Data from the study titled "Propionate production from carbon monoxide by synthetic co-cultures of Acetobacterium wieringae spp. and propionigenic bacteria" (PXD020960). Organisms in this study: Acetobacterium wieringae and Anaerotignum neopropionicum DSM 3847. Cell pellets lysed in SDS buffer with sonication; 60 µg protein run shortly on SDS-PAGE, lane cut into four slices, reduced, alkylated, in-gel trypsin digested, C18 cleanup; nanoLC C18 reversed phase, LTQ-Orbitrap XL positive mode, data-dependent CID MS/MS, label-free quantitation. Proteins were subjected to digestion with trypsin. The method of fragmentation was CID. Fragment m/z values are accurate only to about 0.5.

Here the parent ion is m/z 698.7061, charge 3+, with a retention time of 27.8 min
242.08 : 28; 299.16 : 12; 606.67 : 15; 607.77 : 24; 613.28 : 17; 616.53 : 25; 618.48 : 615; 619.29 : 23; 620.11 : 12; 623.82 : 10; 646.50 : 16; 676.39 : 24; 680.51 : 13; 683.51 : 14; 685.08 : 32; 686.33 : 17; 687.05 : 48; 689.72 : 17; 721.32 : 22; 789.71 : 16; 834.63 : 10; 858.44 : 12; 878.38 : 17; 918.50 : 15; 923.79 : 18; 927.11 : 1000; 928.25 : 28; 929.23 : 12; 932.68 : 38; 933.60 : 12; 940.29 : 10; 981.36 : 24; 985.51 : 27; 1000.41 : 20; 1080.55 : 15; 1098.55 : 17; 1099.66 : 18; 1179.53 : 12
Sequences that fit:
* LQPC(+57.02)QVPADKVDQVEVLR	0.90
Elemental formula: C90H152N26O29S; Mass error: +1.2 ppm; Share of listed intensity explained: 73%; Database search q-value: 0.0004; From protein: Elongation factor G (fusA_1, A0A136WF04); Protein's organism: Anaerotignum neopropionicum; Residues the ladder does not order: L1-Q2, P3-V6, P7-R18
Annotation:
242.08 : 28 <b2>; 299.16 : 12 <none>; 606.67 : 15 <none>; 607.77 : 24 <none>; 613.28 : 17 <none>; 616.53 : 25 <none>; 618.48 : 615 <y16(3+)>; 619.29 : 23 <none>; 620.11 : 12 <none>; 623.82 : 10 <none>; 646.50 : 16 <none>; 676.39 : 24 <none>; 680.51 : 13 <none>; 683.51 : 14 <none>; 685.08 : 32 <y12(2+)>; 686.33 : 17 <none>; 687.05 : 48 <none>; 689.72 : 17 <none>; 721.32 : 22 <none>; 789.71 : 16 <none>; 834.63 : 10 <none>; 858.44 : 12 <none>; 878.38 : 17 <none>; 918.50 : 15 <none>; 923.79 : 18 <none>; 927.11 : 1000 <y16(2+)>; 928.25 : 28 <none>; 929.23 : 12 <none>; 932.68 : 38 <none>; 933.60 : 12 <none>; 940.29 : 10 <none>; 981.36 : 24 <none>; 985.51 : 27 <none>; 1000.41 : 20 <none>; 1080.55 : 15 <none>; 1098.55 : 17 <none>; 1099.66 : 18 <none>; 1179.53 : 12 <none>